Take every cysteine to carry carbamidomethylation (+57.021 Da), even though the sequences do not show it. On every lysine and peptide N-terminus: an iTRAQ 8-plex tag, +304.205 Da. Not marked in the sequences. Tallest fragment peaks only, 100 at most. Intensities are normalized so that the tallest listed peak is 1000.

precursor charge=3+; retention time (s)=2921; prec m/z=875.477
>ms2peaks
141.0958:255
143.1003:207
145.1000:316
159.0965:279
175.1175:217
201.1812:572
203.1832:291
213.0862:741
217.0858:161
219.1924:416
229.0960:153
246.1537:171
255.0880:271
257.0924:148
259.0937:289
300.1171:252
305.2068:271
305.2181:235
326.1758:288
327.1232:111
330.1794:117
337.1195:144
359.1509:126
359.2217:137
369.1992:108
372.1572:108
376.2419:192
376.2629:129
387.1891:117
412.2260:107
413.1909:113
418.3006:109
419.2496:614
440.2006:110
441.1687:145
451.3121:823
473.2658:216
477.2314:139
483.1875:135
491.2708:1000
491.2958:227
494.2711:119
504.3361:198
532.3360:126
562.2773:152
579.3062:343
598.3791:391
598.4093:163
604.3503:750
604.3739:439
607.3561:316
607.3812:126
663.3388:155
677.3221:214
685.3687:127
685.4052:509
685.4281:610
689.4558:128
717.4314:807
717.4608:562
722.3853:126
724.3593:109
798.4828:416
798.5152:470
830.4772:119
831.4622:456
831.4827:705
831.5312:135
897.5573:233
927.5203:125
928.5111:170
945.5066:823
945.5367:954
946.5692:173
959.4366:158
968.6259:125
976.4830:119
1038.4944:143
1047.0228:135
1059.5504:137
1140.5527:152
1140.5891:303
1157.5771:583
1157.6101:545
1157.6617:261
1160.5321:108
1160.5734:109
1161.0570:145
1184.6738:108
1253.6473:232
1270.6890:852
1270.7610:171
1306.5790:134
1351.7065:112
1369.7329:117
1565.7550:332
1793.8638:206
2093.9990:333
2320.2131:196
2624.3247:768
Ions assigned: internal-ATDA 359.1509, b1 376.2419, internal-NNPD 441.1687, y1 451.3121, b2-H2O 473.2658, b2 491.2708, y2 598.3791, b3 604.3503, y3 685.4281, b4 717.4314, y4 798.5152, y13-H2O^2 831.4622, b5 831.4827, y5 897.5573, b6-H2O 927.5203, b6-NH3 928.5111, y15-H2O^2 945.5066, b6 945.5367, y6 968.6259, b8-NH3 1140.5891, b8 1157.6101, y8 1184.6738, b9-NH3 1253.6473, b9 1270.6890, b10 1369.7329
ID: ADLINNPDLVATDAVISFK
Confidence: 0.99
Other possibilities: none in contention
Mods: only the fixed ones | Matched intensity: 40% | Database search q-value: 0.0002 | Protein match: Chitinase (Class II) (chi2;2, Q42515) | Protein positions: 156-174

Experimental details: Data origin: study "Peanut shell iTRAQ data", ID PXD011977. Origin (species): Arachis hypogaea. Sample conditions: run type: fraction series; material: shell; extract: high-pH reversed-phase peptide fraction; itraq channels: mixed treatment conditions. Proteolytic enzyme: trypsin. Note that the instrument was TripleTOF 5600.